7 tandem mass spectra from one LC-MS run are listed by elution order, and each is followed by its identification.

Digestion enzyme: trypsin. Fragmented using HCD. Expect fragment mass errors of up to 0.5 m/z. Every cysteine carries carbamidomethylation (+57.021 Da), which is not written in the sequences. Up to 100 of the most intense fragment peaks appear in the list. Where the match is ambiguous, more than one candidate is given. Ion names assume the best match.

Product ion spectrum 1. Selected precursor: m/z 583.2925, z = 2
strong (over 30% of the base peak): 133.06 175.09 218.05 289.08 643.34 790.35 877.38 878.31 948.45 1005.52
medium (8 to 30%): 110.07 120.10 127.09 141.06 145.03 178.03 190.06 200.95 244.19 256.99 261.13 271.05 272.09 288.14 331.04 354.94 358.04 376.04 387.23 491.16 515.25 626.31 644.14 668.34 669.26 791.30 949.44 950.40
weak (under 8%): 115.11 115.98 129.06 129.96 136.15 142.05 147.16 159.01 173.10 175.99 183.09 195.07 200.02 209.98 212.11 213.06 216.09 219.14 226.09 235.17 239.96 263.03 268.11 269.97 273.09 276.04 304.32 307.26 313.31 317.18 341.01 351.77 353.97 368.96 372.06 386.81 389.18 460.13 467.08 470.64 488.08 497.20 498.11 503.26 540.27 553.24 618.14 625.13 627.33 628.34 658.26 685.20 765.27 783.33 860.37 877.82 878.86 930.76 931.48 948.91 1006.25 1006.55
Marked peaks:
175.09,y1
288.14,y2
387.23,y3
515.25,y4
643.34,y5
790.35,y6
877.38,y7
948.45,y8
1005.52,y9
218.05,b2
289.08,b3
376.04,b4
626.31,y5-NH3
931.48,y8-NH3
200.02,b2-H2O
200.95,b2-NH3
271.05,b3-H2O
358.04,b4-H2O
133.06,a1
190.06,a2
261.13,a3
120.10,immonium F
627.33,y5-NH3 M+1
791.30,y6 M+1
Best match: CGASFQQVIR
P(correct): 99%
Competing matches: none
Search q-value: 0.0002

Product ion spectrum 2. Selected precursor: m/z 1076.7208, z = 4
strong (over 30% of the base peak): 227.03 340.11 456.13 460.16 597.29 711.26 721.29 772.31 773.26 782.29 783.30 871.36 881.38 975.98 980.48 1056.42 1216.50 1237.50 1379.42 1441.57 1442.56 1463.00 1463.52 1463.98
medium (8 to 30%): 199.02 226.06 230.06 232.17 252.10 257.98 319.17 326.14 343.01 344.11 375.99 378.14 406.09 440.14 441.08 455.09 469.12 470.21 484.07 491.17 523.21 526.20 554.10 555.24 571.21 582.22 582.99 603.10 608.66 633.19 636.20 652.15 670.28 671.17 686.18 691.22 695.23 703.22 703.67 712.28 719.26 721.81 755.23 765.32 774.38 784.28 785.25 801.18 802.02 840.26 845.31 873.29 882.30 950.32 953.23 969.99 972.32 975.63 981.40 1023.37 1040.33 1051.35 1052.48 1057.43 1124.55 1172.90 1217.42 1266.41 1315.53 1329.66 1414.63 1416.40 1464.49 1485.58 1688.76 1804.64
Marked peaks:
232.17,y2
319.17,y3
456.13,y4
555.24,y5
772.31,y7
871.36,y8
1056.42,y10
1216.50,y11
1441.57,y13
721.29,y13++
1688.76,y15
782.29,y22+++
873.29,y24+++
1414.63,y26++
1463.52,y27++
975.98,y27+++
1315.53,y35+++
636.20,b5
783.30,b6
1040.33,b8
1266.41,b10
1379.42,b11
343.01,b3-H2O
765.32,b6-H2O
755.23,y7-NH3 or a6
1023.37,y19++ or b8-NH3
773.26,y7 M+1
784.28,b6 M+1
1057.43,y10 M+1
1217.42,y11 M+1
1442.56,y13 M+1
Best match: ISCQFM(ox)PCPELPPNCIEAVVAADSCPQCGQVGCVHSGR
P(correct): 99%
Competing matches: none
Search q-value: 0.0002

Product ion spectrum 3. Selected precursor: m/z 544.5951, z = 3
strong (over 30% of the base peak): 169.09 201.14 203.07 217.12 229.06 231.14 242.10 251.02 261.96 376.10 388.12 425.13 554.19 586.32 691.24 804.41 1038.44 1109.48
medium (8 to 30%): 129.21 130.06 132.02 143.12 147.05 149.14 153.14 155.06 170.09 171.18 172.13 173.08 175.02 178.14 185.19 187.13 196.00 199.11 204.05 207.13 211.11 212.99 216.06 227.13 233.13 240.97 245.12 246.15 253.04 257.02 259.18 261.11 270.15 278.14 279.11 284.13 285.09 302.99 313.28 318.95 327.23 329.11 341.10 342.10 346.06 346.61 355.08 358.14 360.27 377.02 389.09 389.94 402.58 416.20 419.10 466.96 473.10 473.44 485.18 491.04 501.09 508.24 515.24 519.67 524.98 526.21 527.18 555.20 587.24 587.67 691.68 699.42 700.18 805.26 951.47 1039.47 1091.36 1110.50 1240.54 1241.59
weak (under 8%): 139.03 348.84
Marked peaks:
175.02,y1
261.96,y2
425.13,y3
554.19,y4
691.24,y5
804.41,y6
402.58,y6++
951.47,y7
1038.44,y8
519.67,y8++
1109.48,y9
1240.54,y10
245.12,b2
217.12,a2
805.26,y6 M+1
1039.47,y8 M+1
1110.50,y9 M+1
1241.59,y10 M+1
Best match: IMFMASFLHEYSR
P(correct): 99%
Competing matches: none
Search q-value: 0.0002

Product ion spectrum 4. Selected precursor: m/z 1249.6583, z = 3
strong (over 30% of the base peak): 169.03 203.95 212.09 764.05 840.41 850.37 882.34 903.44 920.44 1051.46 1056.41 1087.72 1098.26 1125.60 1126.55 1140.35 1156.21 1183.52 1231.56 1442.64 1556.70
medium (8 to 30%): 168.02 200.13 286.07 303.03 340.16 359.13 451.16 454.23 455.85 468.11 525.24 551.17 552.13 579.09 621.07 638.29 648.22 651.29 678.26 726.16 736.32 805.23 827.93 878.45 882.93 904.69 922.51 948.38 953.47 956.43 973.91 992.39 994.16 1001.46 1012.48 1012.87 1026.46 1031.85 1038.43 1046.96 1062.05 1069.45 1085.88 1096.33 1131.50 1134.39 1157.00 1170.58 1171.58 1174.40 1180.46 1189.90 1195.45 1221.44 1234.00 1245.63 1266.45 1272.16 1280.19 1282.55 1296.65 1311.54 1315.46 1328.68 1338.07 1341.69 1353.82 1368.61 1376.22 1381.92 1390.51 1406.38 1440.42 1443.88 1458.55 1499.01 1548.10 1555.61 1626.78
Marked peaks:
840.41,y7
953.47,y8
1125.60,y10
1341.69,y12
1442.64,y13
1555.61,y14
1626.78,y15
882.34,y16++
1046.96,y19++
1282.55,y23++
1156.21,y31+++
169.03,b2
1056.41,b10
827.93,b15++
992.39,b18++
1311.54,b24++
1087.72,b30+++ or b20-H2O++
Best match: APLPNLEALHQVEIELSEHALTTDTAIHTDNLLK
P(correct): 90%
Competing matches: none
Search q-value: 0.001

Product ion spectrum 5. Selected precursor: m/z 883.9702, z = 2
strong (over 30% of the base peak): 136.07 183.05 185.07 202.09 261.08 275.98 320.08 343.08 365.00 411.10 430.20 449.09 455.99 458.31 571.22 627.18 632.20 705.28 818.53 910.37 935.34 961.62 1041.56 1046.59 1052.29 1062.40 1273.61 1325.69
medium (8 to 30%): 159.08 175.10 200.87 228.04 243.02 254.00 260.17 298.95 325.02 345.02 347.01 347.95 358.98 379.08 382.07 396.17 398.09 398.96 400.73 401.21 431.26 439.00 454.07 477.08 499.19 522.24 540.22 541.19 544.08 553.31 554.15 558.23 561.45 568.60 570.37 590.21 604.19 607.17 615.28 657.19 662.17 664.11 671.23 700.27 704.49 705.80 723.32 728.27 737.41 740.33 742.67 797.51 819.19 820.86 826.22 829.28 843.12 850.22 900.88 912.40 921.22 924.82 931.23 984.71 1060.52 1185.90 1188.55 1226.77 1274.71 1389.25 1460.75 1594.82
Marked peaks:
260.17,y2
430.20,y4
558.23,y5
705.28,y6
818.53,y7
1046.59,y9
1273.61,y11
202.09,b2
365.00,b3
607.17,b5
1062.40,b9
243.02,y2-NH3
540.22,y5-H2O
541.19,y5-NH3
185.07,b2-NH3
347.01,b3-H2O
347.95,b3-NH3
477.08,b4-NH3
590.21,b5-NH3
819.19,b7-NH3
931.23,b8-H2O or y8
136.07,immonium Y
431.26,y4 M+1
1274.71,y11 M+1
Best match: SNYELNDILFQLGIK
P(correct): 99%
Competing matches: none
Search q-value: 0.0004

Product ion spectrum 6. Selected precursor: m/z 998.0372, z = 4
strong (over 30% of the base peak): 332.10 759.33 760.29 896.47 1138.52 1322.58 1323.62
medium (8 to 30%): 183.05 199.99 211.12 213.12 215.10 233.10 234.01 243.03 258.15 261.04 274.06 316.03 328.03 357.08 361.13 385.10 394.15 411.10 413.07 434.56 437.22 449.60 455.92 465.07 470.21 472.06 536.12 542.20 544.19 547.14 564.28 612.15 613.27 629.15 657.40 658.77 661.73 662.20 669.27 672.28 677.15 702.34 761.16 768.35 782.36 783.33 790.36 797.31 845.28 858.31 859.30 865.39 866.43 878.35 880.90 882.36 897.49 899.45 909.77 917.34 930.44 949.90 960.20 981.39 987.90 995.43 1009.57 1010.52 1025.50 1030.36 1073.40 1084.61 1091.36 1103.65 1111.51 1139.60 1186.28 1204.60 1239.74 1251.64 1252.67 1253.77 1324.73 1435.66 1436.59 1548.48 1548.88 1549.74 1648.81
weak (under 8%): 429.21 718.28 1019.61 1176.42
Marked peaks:
662.20,y6
332.10,y6++
759.33,y7
858.31,y8
995.43,y9
1322.58,y12
661.73,y12++
1435.66,y13
718.28,y13++
1548.88,y14
1111.51,y20++
1239.74,y23++
470.21,b4
669.27,b6
797.31,b7
896.47,b8
1009.57,b9
1138.52,b10
1251.64,b11
1176.42,b32+++
897.49,b8 M+1
1010.52,b9 M+1
1139.60,b10 M+1
1252.67,b11 M+1
1323.62,y12 M+1
1436.59,y13 M+1
1549.74,y14 M+1
Best match: IKEVQAQVLELPYAGEELSMLVLLPDDHVPLSSVEK
P(correct): 99%
Competing matches: none
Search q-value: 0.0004

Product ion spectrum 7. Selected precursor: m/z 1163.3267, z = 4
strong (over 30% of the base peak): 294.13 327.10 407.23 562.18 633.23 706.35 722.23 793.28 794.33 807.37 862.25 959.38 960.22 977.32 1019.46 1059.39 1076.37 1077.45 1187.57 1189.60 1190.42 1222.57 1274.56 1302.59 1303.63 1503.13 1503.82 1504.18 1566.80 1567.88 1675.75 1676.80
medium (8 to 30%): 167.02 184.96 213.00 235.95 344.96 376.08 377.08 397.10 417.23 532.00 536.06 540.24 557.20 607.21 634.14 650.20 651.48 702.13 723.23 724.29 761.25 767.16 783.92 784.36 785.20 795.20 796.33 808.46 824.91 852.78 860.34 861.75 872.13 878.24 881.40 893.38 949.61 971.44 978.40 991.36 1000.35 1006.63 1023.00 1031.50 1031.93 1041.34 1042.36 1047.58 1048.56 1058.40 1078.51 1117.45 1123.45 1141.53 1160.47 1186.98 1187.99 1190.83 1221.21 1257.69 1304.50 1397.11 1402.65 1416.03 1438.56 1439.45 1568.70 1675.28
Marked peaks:
294.13,y2
407.23,y3
706.35,y5
807.37,y6
1566.80,y13
783.92,y13++
1031.50,y18++
1222.57,y21++
1397.11,y23++
1503.13,y25++
1675.28,y28++
417.23,b4
793.28,b7
977.32,b9
1076.37,b10
1189.60,b11
1302.59,b12
1058.40,b10-H2O
1059.39,b10-NH3
959.38,b9-H2O or y16++
794.33,b7 M+1
978.40,b9 M+1
1077.45,b10 M+1
1190.42,b11 M+1
1567.88,y13 M+1
Best match: APFTNFDPSVLLPSCPDYWAYFGSLTHPPLHESVTWIIFK
P(correct): 90%
Competing matches: none
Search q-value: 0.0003